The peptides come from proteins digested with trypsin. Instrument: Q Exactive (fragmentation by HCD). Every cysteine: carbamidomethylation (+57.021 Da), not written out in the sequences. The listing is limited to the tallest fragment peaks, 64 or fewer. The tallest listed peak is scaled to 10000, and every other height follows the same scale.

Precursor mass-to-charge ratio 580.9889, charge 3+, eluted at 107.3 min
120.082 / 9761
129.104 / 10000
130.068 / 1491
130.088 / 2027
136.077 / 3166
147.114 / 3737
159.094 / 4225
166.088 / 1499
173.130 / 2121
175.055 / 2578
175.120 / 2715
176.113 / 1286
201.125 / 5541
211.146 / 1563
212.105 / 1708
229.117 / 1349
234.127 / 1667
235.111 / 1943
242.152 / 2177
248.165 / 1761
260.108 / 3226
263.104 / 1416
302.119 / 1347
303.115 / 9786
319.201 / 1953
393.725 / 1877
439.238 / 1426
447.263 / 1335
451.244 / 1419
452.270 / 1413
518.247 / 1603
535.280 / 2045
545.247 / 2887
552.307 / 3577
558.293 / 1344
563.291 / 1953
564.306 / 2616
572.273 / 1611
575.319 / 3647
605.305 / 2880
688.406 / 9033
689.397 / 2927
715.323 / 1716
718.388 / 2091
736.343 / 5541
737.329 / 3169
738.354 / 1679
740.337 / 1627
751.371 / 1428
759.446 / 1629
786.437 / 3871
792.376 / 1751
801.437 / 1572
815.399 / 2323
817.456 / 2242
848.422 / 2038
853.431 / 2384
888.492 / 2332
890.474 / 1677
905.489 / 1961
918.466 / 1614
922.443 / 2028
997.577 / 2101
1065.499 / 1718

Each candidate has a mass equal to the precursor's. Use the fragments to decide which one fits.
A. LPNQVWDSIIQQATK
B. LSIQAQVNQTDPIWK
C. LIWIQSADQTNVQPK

Option: A; peptide: LPNQVWDSIIQQATK.

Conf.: 99%
Assigned peaks:
129.104: y1-H2O
688.406: y6
159.094: imm. W
147.114: y1
575.319: y5
853.431: b7
922.443: b8-H2O
130.088: y1-NH3
319.201: y3
248.165: y2
211.146: b2
558.293: y5-NH3
447.263: y4